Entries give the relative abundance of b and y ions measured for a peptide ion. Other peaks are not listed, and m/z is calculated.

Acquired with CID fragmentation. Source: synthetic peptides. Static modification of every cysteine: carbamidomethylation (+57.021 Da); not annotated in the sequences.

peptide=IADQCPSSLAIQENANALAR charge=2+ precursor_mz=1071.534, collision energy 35
BEGIN PEAKS
peak(359.240, 6) = y3
peak(428.214, 3) = b4
peak(430.277, 4) = y4
peak(544.320, 12) = y5
peak(550.296, 1) = y10(2+)
peak(588.245, 14) = b5
peak(615.357, 10) = y6
peak(642.357, 2) = y12(2+)
peak(685.297, 2) = b6
peak(729.389, 32) = y14(2+)
peak(729.400, 32) = y7
peak(772.329, 5) = b7
peak(777.915, 8) = y15(2+)
peak(857.931, 10) = y16(2+)
peak(858.443, 42) = y8
peak(859.361, 18) = b8
peak(921.960, 15) = y17(2+)
peak(972.445, 26) = b9
peak(979.473, 15) = y18(2+)
peak(986.501, 100) = y9
peak(1014.992, 8) = y19(2+)
peak(1043.483, 25) = b10
peak(1099.585, 51) = y10
peak(1156.567, 28) = b11
peak(1170.623, 82) = y11
peak(1283.707, 20) = y12
peak(1284.625, 21) = b12
peak(1370.739, 16) = y13
peak(1413.668, 12) = b13
peak(1457.771, 4) = y14
peak(1527.711, 4) = b14
peak(1554.823, 79) = y15
peak(1598.748, 5) = b15
peak(1712.791, 4) = b16
peak(1714.854, 12) = y16
peak(1783.828, 5) = b17
peak(1842.913, 1) = y17
peak(1896.912, 7) = b18
peak(1957.940, 1) = y18
peak(1967.949, 7) = b19
END PEAKS

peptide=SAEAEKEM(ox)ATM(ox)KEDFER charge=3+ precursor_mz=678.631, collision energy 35
BEGIN PEAKS
peak(226.119, 4) = y3(2+)
peak(288.119, 12) = b3
peak(304.162, 2) = y2
peak(348.153, 2) = y5(2+)
peak(359.156, 19) = b4
peak(373.172, 2) = b7(2+)
peak(412.201, 12) = y6(2+)
peak(446.689, 9) = b8(2+)
peak(451.230, 48) = y3
peak(482.208, 1) = b9(2+)
peak(485.719, 10) = y7(2+)
peak(488.199, 11) = b5
peak(532.732, 10) = b10(2+)
peak(536.242, 15) = y8(2+)
peak(566.257, 33) = y4
peak(571.761, 13) = y9(2+)
peak(606.250, 8) = b11(2+)
peak(616.294, 5) = b6
peak(645.279, 44) = y10(2+)
peak(670.297, 34) = b12(2+)
peak(695.299, 44) = y5
peak(709.800, 19) = y11(2+)
peak(734.818, 7) = b13(2+)
peak(745.336, 12) = b7
peak(773.847, 66) = y12(2+)
peak(792.332, 29) = b14(2+)
peak(823.394, 30) = y6
peak(838.369, 49) = y13(2+)
peak(865.866, 10) = b15(2+)
peak(873.887, 100) = y14(2+)
peak(892.372, 8) = b8
peak(930.387, 25) = b16(2+)
peak(938.409, 84) = y15(2+)
peak(963.409, 9) = b9
peak(970.430, 14) = y7
peak(973.927, 3) = y16(2+)
peak(1064.456, 5) = b10
peak(1071.478, 5) = y8
peak(1142.515, 2) = y9
peak(1211.492, 5) = b11
peak(1289.550, 1) = y10
peak(1418.593, 1) = y11
END PEAKS

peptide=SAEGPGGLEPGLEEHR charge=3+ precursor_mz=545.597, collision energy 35
BEGIN PEAKS
peak(156.593, 1) = y2(2+)
peak(159.076, 7) = b2
peak(175.119, 1) = y1
peak(221.114, 1) = y3(2+)
peak(288.119, 11) = b3
peak(312.178, 2) = y2
peak(342.177, 1) = y5(2+)
peak(345.140, 11) = b4
peak(370.688, 1) = y6(2+)
peak(419.214, 29) = y7(2+)
peak(441.220, 2) = y3
peak(442.193, 1) = b5
peak(499.215, 2) = b6
peak(540.278, 1) = y9(2+)
peak(556.236, 1) = b7
peak(570.263, 3) = y4
peak(597.299, 5) = y11(2+)
peak(645.826, 70) = y12(2+)
peak(669.320, 1) = b8
peak(674.336, 100) = y13(2+)
peak(683.347, 1) = y5
peak(730.836, 6) = b15(2+)
peak(738.857, 100) = y14(2+)
peak(774.376, 2) = y15(2+)
peak(798.363, 3) = b9
peak(837.421, 9) = y7
peak(895.416, 1) = b10
peak(952.437, 1) = b11
peak(966.464, 1) = y8
peak(1065.521, 1) = b12
peak(1079.548, 1) = y9
peak(1136.569, 1) = y10
peak(1193.591, 1) = y11
peak(1194.564, 1) = b13
peak(1323.606, 1) = b14
END PEAKS

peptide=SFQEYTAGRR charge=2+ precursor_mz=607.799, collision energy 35
BEGIN PEAKS
peak(175.119, 16) = y1
peak(235.108, 19) = b2
peak(280.667, 5) = y5(2+)
peak(331.220, 4) = y2
peak(362.198, 100) = y6(2+)
peak(363.166, 17) = b3
peak(388.242, 12) = y3
peak(426.720, 15) = y7(2+)
peak(459.279, 19) = y4
peak(490.749, 34) = y8(2+)
peak(492.209, 38) = b4
peak(560.326, 27) = y5
peak(564.283, 8) = y9(2+)
peak(655.272, 6) = b5
peak(723.390, 38) = y6
peak(756.320, 5) = b6
peak(827.357, 3) = b7
peak(852.432, 12) = y7
peak(884.378, 2) = b8
peak(980.491, 5) = y8
peak(1040.480, 79) = b9
END PEAKS

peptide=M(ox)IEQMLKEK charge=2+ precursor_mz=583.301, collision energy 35
BEGIN PEAKS
peak(259.171, 3) = y4(2+)
peak(261.127, 20) = b2
peak(276.155, 14) = y2
peak(324.691, 1) = y5(2+)
peak(390.169, 26) = b3
peak(404.250, 23) = y3
peak(445.727, 1) = b7(2+)
peak(453.242, 14) = y7(2+)
peak(509.784, 7) = y8(2+)
peak(510.249, 7) = b8(2+)
peak(517.334, 24) = y4
peak(518.228, 23) = b4
peak(648.375, 27) = y5
peak(649.268, 23) = b5
peak(762.352, 18) = b6
peak(776.433, 48) = y6
peak(890.447, 6) = b7
peak(905.476, 100) = y7
peak(1018.560, 11) = y8
peak(1019.490, 32) = b8
END PEAKS